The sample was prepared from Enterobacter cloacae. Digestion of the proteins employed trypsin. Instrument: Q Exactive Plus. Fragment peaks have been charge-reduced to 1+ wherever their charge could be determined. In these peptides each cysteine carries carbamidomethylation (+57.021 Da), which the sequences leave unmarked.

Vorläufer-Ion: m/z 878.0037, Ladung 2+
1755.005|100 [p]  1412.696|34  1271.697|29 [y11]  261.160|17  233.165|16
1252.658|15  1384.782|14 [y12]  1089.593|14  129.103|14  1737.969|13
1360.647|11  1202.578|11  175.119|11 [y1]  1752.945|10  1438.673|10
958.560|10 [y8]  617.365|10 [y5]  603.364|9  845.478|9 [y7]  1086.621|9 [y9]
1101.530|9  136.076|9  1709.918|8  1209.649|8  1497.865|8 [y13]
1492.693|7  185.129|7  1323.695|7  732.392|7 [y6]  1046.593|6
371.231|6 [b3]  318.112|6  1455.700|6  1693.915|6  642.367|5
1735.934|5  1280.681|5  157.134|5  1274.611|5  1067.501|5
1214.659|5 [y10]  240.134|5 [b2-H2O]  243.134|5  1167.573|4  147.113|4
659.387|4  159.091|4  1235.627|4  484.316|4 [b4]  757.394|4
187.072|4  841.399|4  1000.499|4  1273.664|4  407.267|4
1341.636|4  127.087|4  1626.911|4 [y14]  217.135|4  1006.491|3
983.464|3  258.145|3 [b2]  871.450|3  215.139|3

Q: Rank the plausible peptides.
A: KELLGQQLLDEIVTR 99%

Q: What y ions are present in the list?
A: y1, y5, y6, y7, y8, y9, y10, y11, y12, y13 and y14.

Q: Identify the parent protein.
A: Coenzyme A biosynthesis bifunctional protein CoaBC (coaBC, A0A6S5JNQ4), residues 383 to 397; the same sequence is also encoded elsewhere (other genes: 1).